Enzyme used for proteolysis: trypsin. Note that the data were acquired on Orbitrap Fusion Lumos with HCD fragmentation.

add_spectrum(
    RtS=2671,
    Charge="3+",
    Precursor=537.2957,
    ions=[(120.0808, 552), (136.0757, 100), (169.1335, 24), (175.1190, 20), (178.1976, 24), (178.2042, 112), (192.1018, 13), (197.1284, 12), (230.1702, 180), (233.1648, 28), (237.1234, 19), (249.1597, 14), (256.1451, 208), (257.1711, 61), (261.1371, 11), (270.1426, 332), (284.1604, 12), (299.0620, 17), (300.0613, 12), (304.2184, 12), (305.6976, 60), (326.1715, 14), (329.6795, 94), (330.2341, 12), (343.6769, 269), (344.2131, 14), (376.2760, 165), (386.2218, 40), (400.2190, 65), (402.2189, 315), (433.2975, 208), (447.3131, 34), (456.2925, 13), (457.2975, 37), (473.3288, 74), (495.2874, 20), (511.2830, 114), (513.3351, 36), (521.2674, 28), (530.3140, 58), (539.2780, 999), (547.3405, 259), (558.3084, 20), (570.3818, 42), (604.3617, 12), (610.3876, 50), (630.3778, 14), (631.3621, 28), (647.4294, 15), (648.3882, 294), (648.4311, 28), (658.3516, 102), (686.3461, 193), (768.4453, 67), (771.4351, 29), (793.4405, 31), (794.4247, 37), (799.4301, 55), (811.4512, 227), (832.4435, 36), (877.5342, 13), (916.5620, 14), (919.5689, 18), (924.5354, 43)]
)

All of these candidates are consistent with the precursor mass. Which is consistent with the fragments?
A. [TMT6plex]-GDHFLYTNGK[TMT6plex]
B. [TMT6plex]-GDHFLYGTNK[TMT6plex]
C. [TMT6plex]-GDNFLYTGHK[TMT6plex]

Answer: A
Matching the b and y ions to the spectrum gives 13 for A, 11 for B and 4 for C.

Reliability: 0.99
Ions assigned:
376.2760 → y1
433.2975 → y2
547.3405 → y3
648.3882 → y4
811.4512 → y5
924.5354 → y6
402.2189 → b2
539.2780 → b3
270.1426 → b3 2+
686.3461 → b4
343.6769 → b4 2+
799.4301 → b5
400.2190 → b5 2+
530.3140 → y3-NH3
630.3778 → y4-H2O
631.3621 → y4-NH3
793.4405 → y5-H2O
794.4247 → y5-NH3
521.2674 → b3-H2O
261.1371 → b3-H2O 2+
511.2830 → a3
658.3516 → a4
771.4351 → a5
120.0808 → imm F
136.0757 → imm Y
230.1702 → intact tag